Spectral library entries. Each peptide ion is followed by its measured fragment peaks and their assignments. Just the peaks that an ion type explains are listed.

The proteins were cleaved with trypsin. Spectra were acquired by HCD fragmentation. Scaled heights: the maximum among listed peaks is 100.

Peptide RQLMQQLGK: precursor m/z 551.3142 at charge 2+
129.1021;48 (y1-H2O)
130.0861;13 (y1-NH3)
147.1125;34 (y1)
186.1234;20 (y2-H2O)
204.1339;67 (y2)
317.2179;34 (y3)
329.1782;32 (b5 2+)
393.2069;13 (b6 2+)
398.2513;23 (b3)
409.2368;9 (y7 2+)
529.2898;39 (b4)
542.3062;11 (prec-H2O 2+)
542.8002;37 (prec-NH3 2+)
629.3502;12 (a5)
657.3494;48 (b5)
757.4120;30 (a6)
785.4080;100 (b6)
870.4969;56 (a7)
898.4878;65 (b7)
955.5127;35 (b8)
Posterior probability: 99%

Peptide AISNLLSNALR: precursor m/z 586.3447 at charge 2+
157.1334;56 (a2)
175.1188;15 (y1)
185.1283;23 (b2)
202.0820;15 (int. SN)
315.1661;15 (int. ISN)
368.1927;7 (b4-H2O)
386.2031;12 (b4)
471.2922;5 (a5)
473.2826;9 (y4)
499.2871;10 (b5)
560.3145;59 (y5)
673.3984;79 (y6)
786.4824;26 (y7)
900.5247;23 (y8)
970.5308;13 (y9-NH3)
987.5566;100 (y9)
Posterior probability: 85%

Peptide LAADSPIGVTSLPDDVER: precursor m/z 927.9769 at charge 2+
157.1333;5 (a2)
175.1187;6 (y1)
183.1489;8 (int. PI-CO)
185.1282;14 (b2)
211.1438;6 (int. PI)
256.1652;4 (b3)
258.1081;4 (int. AAD)
268.1652;5 (int. PIG)
274.1030;7 (int. ADS)
345.1401;6 (int. AADS)
367.2335;7 (int. PIGV)
371.1921;6 (b4)
403.2297;11 (y3)
413.2029;5 (int. DSPI)
430.2295;4 (a5)
440.2137;5 (b5-H2O)
458.2243;10 (b5)
518.2565;13 (y4)
537.2664;4 (b6-H2O)
555.2765;7 (b6)
668.3601;5 (b7)
699.3666;19 (y13 2+)
725.3818;5 (b8)
730.3358;71 (y6)
742.8828;4 (y14 2+)
824.4503;8 (b9)
843.4199;16 (y7)
930.4514;34 (y8)
1031.4987;100 (y9)
1130.5670;23 (y10)
1187.5878;82 (y11)
1300.6713;15 (y12)
1397.7234;68 (y13)
1484.7545;14 (y14)
1599.7817;7 (y15)
Posterior probability: 99%

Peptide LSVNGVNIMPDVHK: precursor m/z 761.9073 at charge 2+
129.1018;8 (y1-H2O)
147.1122;8 (y1)
172.0709;7 (int. NG)
173.1278;9 (a2)
201.1226;21 (b2)
214.1179;9 (int. VN)
237.1338;7 (int. VH)
266.1601;13 (y2-H2O)
271.1392;22 (int. VNG)
282.1803;20 (b3-H2O)
284.1708;28 (y2)
383.2392;19 (y3)
414.2337;7 (b4)
449.2135;10 (int. PDVH)
471.2550;7 (b5)
498.2659;9 (y4)
577.3080;8 (y5-H2O)
595.3185;100 (y5)
667.3405;8 (b7-NH3)
684.3661;8 (b7)
708.3478;9 (y6-H2O)
726.3588;67 (y6)
753.3977;8 (prec-NH3 2+)
797.4497;8 (b8)
839.4426;27 (y7)
936.4614;10 (y8-NH3)
953.4851;97 (y8)
1052.5536;18 (y9)
1109.5750;41 (y10)
1206.5919;9 (y11-NH3)
1223.6174;41 (y11)
Posterior probability: 99%